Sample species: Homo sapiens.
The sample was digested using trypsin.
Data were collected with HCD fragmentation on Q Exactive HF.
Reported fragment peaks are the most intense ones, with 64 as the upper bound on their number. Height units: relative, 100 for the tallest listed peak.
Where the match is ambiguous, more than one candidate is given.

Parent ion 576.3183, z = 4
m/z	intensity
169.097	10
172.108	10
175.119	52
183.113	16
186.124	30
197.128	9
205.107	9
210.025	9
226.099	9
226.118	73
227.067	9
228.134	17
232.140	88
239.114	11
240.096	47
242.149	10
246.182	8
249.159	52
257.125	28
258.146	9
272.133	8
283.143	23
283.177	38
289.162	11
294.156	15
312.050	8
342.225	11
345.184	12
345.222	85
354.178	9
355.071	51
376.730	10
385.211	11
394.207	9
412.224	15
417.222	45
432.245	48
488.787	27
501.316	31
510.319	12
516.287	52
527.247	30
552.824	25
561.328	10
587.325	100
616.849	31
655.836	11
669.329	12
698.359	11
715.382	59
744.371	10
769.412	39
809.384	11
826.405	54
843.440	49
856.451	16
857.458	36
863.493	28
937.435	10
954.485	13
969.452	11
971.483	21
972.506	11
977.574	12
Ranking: {"[Carbamidomethyl]-KRPAPQQIQQVQQQAVQNR": "more likely than not", "K[Carbamidomethyl]RPAPQQIQQVQQQAVQNR": "less likely"}
The doubt is over which residue is modified.
Source protein: SWI/SNF-related matrix-associated actin-dependent regulator of chromatin subfamily D member 1 (SMARCD1, Q96GM5)
Interpreted peaks (first sequence):
169.097	internal PA
175.119	y1+
186.124	b1+
226.118	internal PQ
228.134	internal QV
242.149	internal QI
257.125	internal QQ
272.133	y2-NH3+
289.162	y2+
342.225	b2+
354.178	internal PQQ
394.207	internal PAPQ
417.222	y3+
432.245	b7++
488.787	b8++
510.319	b4+
516.287	y4+
552.824	b9++
587.325	y5+
616.849	b10++
698.359	y6-NH3+
715.382	y6+
826.405	y7-NH3+
843.440	y7+
863.493	b7+
954.485	y8-NH3+
972.506	y17-NH3++